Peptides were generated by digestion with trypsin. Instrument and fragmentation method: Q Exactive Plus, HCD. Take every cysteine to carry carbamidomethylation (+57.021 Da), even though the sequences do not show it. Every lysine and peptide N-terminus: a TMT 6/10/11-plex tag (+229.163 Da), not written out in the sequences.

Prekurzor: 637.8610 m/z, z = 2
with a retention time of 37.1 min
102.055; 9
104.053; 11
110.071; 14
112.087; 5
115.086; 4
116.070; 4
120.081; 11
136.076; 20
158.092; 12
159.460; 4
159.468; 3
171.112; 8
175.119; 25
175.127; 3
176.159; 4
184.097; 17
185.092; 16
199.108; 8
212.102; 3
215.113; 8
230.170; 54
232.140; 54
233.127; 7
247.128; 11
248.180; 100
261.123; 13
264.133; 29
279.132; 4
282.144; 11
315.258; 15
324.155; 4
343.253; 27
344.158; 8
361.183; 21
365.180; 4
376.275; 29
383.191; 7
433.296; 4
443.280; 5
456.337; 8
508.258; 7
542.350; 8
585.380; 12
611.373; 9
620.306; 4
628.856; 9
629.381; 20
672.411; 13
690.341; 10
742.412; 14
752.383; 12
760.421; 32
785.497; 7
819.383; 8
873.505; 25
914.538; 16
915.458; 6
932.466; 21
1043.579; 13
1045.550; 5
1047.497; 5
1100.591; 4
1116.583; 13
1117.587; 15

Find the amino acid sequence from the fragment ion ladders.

Converting the precursor at m/z 637.8610 (2+) to neutral mass gives 1273.707 Da.

From a start of water plus a proton (19.018), the y ions read from the C-terminal end:
y1 175.119: +156.101 = R
y2 232.140: +57.021 = G
y3 361.183: +129.043 = E
y ion 690.341: +329.158 = an unresolved gap
y ion 819.383: +129.042 = E
y ion 932.466: +113.083 = L/I
Beyond the last y ion, up to the whole peptide (MH+): 342.25 = L/I with the terminal +229.16

b series read N-terminus first; origin at a proton (1.007):
b1 343.253: +342.246 = L/I with the terminal +229.16
b2 456.337: +113.084 = L/I
b3 585.380: +129.043 = E
b4 672.411: +87.031 = S
b5 785.497: +113.086 = L/I
b6 914.538: +129.041 = E
b7 1043.579: +129.041 = E
Interval from the last b ion to the full peptide (MH+ less H2O): 213.13 = a mass that would fit G + R, or N + V

Calculated mass 1273.708 Da; matched peptide ILESIEEGR. Note that the steps do not separate L from I.

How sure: 99%
Ions assigned:
intact tag	230.170
y2	232.140
b1	343.253
y1	175.119
y3	361.183
y8	932.466
b6	914.538
a1	315.258
b7	1043.579
b4	672.411
y1-NH3	158.092
b3	585.380
y6	690.341
immonium E	102.055
parent-H2O²⁺	628.856
y2-NH3	215.113
b2	456.337
y7	819.383
y3-NH3	344.158
b5	785.497
immonium R-NH3	112.087